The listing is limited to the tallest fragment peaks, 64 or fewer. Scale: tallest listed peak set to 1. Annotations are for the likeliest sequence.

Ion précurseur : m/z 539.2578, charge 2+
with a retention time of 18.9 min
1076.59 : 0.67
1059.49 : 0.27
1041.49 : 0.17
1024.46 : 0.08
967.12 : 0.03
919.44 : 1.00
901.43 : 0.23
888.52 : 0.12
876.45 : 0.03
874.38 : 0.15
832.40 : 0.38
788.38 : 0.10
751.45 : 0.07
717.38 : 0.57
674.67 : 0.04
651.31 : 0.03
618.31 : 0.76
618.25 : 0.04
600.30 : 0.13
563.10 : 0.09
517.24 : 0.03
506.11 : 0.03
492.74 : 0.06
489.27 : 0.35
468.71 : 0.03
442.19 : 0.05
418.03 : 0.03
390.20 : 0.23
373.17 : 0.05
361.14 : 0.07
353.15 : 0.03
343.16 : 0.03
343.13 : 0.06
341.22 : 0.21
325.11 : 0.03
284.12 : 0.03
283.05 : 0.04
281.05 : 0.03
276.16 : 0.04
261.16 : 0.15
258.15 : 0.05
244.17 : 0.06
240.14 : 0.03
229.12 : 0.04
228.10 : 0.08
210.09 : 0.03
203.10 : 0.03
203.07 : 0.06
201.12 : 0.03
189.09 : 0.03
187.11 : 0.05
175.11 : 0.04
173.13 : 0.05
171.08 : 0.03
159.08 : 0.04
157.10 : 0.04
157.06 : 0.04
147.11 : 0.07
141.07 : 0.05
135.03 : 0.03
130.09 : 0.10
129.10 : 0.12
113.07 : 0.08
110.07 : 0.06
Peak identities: y1-H2O = 129.10; y1-NH3 = 130.09; b2-H2O = 141.07; y1 = 147.11; b2 = 159.08; internal TS-H2O = 171.08; internal TS = 189.09; internal VE-CO = 201.12; internal SD = 203.07; b3-H2O = 228.10; internal VE = 229.12; y2-H2O = 258.15; y2 = 276.16; b4-H2O = 343.13; internal EVN = 343.16; b4 = 361.14; y3-NH3 = 373.17; y3 = 390.20; b5-H2O = 442.19; y4 = 489.27; y5-H2O = 600.30; y5 = 618.31; y6 = 717.38; y7 = 832.40; y8-H2O = 901.43; y8 = 919.44
Peptide matches:
1. GTSDVEVNEK - 0.99
Modified residues: none; Calculated monoisotopic mass: 1076.4986 Da; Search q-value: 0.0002; Protein: 60 kDa heat shock protein, mitochondrial (HSPD1, P10809); Position in protein: 408-417; Species: Homo sapiens

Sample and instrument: This sample is of Homo sapiens origin. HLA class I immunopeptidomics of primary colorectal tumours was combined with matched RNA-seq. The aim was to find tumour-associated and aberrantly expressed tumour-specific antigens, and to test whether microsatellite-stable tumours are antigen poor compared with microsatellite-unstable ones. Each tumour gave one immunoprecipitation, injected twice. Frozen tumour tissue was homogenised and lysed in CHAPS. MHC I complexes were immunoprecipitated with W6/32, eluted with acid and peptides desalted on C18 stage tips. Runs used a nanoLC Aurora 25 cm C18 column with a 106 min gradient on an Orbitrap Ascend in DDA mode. Sample details: material: primary tumor tissue (colon); clinical group: colorectal adenocarcinoma; extract: HLA class I peptides (W6/32 immunoprecipitation). Enzyme field: none; sample not digested. The spectra were recorded on Orbitrap Ascend.